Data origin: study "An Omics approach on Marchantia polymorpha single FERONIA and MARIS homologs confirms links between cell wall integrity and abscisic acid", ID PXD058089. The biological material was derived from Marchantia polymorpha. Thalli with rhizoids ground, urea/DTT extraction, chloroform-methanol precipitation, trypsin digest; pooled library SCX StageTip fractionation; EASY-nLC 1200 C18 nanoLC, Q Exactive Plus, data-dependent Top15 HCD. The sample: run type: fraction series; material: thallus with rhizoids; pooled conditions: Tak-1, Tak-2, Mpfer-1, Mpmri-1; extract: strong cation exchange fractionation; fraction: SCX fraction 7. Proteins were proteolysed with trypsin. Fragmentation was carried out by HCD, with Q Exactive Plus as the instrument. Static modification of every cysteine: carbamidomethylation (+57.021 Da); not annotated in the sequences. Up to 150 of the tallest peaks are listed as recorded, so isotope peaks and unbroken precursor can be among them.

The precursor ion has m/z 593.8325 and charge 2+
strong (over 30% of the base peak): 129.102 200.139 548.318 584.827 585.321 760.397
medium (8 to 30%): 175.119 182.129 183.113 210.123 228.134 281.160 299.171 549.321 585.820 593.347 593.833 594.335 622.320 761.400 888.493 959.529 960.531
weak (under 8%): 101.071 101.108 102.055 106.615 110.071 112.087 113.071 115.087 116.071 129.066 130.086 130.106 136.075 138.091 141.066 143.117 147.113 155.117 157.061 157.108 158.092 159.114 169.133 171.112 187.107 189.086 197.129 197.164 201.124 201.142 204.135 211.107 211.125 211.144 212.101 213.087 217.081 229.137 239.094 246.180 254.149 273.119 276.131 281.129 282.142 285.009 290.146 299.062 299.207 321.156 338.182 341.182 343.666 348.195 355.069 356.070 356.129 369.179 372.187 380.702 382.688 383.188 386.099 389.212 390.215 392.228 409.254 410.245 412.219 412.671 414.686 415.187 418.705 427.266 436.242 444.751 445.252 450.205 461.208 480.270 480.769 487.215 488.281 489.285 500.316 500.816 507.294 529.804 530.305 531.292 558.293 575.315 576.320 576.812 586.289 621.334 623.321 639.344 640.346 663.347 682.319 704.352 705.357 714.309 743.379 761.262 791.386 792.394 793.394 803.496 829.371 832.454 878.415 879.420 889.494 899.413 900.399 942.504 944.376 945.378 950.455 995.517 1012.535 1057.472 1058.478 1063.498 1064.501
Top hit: QVAKPDPIYR
Confidence: 99%
Chemical formula: C54H87N15O15 | Mass error: -0.1 ppm | Residues the ladder does not order: P7-I8
Peak labels:
101.07 a1
101.11 imm. K
112.09 imm. R-NH3
136.08 imm. Y
143.12 internal VA-CO
157.11 y1-H2O
158.09 y1-NH3
171.11 internal VA
175.12 y1
200.14 a2
201.14 a2 M+1
210.12 b2-H2O
211.11 b2-NH3
211.13 b2-H2O M+1
211.14 internal PI
213.09 internal PD
228.13 b2
229.14 b2 M+1
254.15 b5-NH3 2+
281.16 b3-H2O
282.14 b3-NH3
299.17 b3
299.21 internal VAK
321.16 y2-NH3
338.18 y2
341.18 internal KPD
372.19 y6-NH3 2+
380.70 y6 2+
409.25 b4-H2O
412.22 internal AKPD
427.27 b4
444.75 y7 2+
445.25 y7 2+ M+1
480.27 y8 2+
480.77 y8 2+ M+1
507.29 b5-NH3
529.80 y9 2+
530.31 y4-H2O
531.29 y4-NH3
548.32 y4
549.32 y4 M+1
584.83 precursor-H2O 2+
585.32 precursor-NH3 2+
585.82 precursor-NH3 2+ M+1
586.29 internal PDPIY
593.83 precursor 2+
594.34 precursor 2+ M+1
621.33 b6-H2O
622.32 b6-NH3
623.32 b6-NH3 M+1
639.34 b6
640.35 b6 M+1
663.35 y5
743.38 y6-NH3
760.40 y6
761.40 y6 M+1
832.45 b8-NH3
888.49 y7
889.49 y7 M+1
942.50 y8-NH3
959.53 y8
960.53 y8 M+1
995.52 b9-NH3
1012.54 b9
Apparently also in the isolation window: M(ox)GATHTVNASSESVVDR, charge 3, m/z 592.94; its peaks: y2 290.15, y3 389.21, y4 488.28, y5 575.32, y6 704.35, y7 791.39, y8 878.42, y10 1063.50